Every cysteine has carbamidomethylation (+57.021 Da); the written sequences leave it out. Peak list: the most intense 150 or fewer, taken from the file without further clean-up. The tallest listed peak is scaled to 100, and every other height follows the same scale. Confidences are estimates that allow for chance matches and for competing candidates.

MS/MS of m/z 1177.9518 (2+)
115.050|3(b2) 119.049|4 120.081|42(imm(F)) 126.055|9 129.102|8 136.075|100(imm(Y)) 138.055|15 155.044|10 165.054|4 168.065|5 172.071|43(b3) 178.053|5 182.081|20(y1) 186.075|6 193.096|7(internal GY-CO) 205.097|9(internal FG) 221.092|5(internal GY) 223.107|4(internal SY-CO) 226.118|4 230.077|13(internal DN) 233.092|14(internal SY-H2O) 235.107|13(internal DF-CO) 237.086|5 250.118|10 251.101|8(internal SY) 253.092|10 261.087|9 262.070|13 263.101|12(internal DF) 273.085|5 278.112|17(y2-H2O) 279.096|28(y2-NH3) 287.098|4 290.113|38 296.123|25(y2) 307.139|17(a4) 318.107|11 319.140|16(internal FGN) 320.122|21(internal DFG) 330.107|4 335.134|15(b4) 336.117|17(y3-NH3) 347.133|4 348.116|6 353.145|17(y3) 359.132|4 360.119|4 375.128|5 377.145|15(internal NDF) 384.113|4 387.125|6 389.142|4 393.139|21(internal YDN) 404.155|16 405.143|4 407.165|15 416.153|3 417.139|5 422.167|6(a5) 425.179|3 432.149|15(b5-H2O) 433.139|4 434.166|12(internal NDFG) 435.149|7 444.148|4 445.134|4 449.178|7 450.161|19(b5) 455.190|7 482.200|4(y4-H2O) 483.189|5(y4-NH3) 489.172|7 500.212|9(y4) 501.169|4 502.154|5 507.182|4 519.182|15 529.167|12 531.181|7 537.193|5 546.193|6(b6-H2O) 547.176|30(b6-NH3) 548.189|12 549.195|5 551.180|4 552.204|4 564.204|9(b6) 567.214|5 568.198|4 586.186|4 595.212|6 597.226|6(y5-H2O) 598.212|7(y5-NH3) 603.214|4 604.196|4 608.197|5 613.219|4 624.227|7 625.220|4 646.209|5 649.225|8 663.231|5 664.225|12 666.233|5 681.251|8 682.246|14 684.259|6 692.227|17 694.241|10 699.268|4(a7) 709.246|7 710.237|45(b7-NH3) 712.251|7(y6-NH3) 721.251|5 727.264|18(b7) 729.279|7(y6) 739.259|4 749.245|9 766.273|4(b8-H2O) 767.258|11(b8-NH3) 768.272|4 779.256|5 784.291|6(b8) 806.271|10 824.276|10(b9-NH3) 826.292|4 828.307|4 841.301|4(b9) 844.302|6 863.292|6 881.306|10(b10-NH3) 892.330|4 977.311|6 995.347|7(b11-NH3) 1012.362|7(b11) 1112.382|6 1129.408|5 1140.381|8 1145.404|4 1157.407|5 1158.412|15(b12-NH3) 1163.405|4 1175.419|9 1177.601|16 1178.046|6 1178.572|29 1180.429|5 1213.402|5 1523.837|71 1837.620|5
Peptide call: GGGYDNYGGGNYGSGSYNDFGNY
Confidence: 99%
Modified residues: none; Source protein: Heterogeneous nuclear ribonucleoproteins A2/B1 (Hnrnpa2b1, O88569); Residues: 284-306; Species: Mus musculus; Residues whose order the peaks leave open: G10-N11, Y12-Y17, N18-D19

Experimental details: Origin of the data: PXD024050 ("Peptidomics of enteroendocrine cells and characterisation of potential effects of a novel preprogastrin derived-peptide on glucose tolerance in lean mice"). The sample derives from Mus musculus. The peptides were analyzed without enzymatic digestion. The instrument used was Q Exactive.